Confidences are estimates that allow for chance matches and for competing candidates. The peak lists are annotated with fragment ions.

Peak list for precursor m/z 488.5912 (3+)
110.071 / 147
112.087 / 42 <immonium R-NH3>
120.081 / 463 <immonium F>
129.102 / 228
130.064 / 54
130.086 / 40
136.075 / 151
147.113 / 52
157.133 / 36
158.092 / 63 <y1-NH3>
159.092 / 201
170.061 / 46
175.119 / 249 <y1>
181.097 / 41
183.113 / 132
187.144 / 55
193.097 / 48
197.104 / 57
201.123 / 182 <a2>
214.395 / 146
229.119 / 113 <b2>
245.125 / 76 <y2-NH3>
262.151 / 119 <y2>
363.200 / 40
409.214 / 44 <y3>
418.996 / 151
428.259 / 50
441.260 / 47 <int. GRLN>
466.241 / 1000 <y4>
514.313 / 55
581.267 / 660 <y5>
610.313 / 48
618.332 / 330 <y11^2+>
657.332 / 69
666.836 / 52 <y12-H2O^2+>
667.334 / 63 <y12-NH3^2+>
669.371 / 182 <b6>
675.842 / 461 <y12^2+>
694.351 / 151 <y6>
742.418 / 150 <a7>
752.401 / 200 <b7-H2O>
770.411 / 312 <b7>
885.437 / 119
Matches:
* LDGRLNTLDGFSR	99%
Mods: none | Formula: C62H102N20O21 | Calculated monoisotopic mass: 1462.7528 Da | Mass error: -0.7 ppm | Intensity explained: 72% | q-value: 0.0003 | Protein: C-type lectin domain-containing protein (DPMN_160542, A0A9D4ENN9) | Taxon: Dreissena polymorpha | Order not shown by the fragments: G3-N6

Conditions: Sample from Dreissena polymorpha. The protease used was trypsin. These spectra were measured on Q Exactive HF.